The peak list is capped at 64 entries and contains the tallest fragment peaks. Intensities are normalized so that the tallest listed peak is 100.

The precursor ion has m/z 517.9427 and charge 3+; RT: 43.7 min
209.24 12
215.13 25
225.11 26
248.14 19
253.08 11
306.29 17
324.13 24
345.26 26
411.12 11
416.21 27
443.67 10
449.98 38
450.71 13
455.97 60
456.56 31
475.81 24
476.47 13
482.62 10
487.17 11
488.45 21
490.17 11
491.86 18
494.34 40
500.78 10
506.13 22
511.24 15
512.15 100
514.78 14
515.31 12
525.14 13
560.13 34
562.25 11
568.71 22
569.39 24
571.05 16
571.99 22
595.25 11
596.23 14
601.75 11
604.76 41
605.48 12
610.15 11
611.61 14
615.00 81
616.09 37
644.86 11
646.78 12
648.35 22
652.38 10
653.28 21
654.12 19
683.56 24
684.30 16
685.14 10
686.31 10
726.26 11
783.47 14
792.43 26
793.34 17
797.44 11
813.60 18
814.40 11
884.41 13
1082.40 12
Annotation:
248.14  y2
324.13  b3
345.26  y3
411.12  b4
416.21  y4
455.97  y12^3
494.34  y13^3
511.24  b9^2
512.15  p-H2O^3
514.78  y9^2
568.71  b10^2
604.76  b11^2
615.00  y11^2
683.56  y12^2
Best hit: ADHSILDRLDAPTK (99%)
Chemical formula: C66H110N20O23 | Theoretical neutral mass: 1550.8053 Da | Explained intensity: 38% | Backbone bonds with an ion: 9 of 13 | Order not fixed by the main ion series: L6-L9, T13-K14

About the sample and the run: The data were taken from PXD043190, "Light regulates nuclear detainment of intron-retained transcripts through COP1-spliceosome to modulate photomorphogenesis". organism=Arabidopsis thaliana. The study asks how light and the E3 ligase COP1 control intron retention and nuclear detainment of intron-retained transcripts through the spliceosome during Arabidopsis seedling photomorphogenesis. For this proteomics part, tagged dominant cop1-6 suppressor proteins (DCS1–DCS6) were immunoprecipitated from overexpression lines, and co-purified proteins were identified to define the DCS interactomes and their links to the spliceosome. Conditions of this sample: genotype: DCS5 overexpression (YFP tag); treatment: immunoprecipitation bait DCS5 (YFP tag). The proteins underwent trypsin digestion. Acquisition details: instrument Orbitrap Fusion, fragmentation HCD. The fragment scans are low resolution (about ±0.5 m/z).